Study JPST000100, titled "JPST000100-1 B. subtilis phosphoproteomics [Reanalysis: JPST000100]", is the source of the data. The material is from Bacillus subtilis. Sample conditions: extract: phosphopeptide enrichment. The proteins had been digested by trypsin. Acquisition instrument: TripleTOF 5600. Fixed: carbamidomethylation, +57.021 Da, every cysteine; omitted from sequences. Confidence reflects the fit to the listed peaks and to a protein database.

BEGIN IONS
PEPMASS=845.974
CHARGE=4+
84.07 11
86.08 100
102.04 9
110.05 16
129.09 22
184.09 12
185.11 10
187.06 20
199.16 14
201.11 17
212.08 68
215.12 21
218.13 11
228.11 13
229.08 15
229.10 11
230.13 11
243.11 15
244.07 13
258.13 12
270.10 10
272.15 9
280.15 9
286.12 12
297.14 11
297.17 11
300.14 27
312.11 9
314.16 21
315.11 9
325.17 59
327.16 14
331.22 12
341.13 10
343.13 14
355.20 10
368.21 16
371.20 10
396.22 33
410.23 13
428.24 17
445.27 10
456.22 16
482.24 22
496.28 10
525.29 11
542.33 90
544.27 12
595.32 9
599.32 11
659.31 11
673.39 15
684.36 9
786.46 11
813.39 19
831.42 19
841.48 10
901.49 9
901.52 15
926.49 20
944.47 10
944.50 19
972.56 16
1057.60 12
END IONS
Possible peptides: {"TKNEADATILIGGGGLTGVELVGELADIMPNLAK": "60%", "another sequence or form": "40%"}
Fragment ions:
m/z 228.11: b4-H2O++
m/z 445.27: y4+
m/z 525.29: y5-NH3+
m/z 542.33: y5+
m/z 544.27: b5+
m/z 599.32: y11-NH3++
m/z 659.31: b6+
m/z 786.46: y7+
m/z 901.49: y8+
m/z 926.49: y18-H2O++
m/z 944.47: b9+